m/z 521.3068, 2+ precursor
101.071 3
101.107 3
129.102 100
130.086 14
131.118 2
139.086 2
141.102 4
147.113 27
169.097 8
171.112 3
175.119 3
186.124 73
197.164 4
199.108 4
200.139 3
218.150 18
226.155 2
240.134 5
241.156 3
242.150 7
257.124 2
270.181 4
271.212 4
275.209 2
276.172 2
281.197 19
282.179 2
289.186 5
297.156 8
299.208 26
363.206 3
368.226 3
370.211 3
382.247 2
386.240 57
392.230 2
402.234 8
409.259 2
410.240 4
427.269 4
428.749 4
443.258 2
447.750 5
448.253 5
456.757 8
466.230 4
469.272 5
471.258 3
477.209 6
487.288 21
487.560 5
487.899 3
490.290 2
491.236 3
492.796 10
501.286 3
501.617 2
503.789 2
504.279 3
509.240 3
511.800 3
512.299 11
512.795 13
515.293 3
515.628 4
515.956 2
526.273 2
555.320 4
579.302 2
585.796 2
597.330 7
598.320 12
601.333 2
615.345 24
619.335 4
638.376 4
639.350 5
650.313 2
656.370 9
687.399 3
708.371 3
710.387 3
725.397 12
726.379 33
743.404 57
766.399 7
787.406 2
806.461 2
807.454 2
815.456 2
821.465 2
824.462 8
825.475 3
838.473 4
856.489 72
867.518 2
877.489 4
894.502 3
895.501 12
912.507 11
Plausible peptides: {"GKIQQTPAAK": 0.99}
Modifications: none | Formula: C45H80N14O14 | Calculated mass: 1040.5978 Da | Bond coverage: 9 of 9 | Neutral mass: 1040.599 Da
What each peak is:
  101.07 imm(Q)
  101.11 imm(K)
  129.10 y1-H2O
  130.09 y1-NH3
  147.11 y1
  169.10 b2-NH3
  171.11 int TP-CO
  186.12 b2
  199.11 int TP
  200.14 y2-H2O
  218.15 y2
  240.13 int PAA
  242.15 int IQ
  257.12 int QQ
  271.21 a3
  281.20 b3-H2O
  282.18 b3-NH3
  289.19 y3
  299.21 b3
  370.21 int IQQ
  386.24 y4
  409.26 b4-H2O
  410.24 b4-NH3
  427.27 b4
  428.75 y8++
  448.25 b9++
  469.27 y5-H2O
  471.26 int IQQT
  487.29 y5
  492.80 y9++
  512.30 precursor-H2O++
  512.80 precursor-NH3++
  555.32 b5
  597.33 y6-H2O
  598.32 y6-NH3
  615.35 y6
  639.35 b6-NH3
  656.37 b6
  725.40 y7-H2O
  726.38 y7-NH3
  743.40 y7
  824.46 b8
  838.47 y8-H2O
  856.49 y8
  877.49 b9-H2O
  895.50 b9

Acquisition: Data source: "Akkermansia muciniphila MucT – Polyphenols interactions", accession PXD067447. This one is from Akkermansia muciniphila ATCC BAA-835. Recorded for this sample: strain: MucT (ATCC BAA-835); material: cells; medium: basal medium; treatment: vehicle control; time: 21 h. Cleavage enzyme: trypsin. Fragment spectra were generated by HCD and measured on Orbitrap Exploris 480.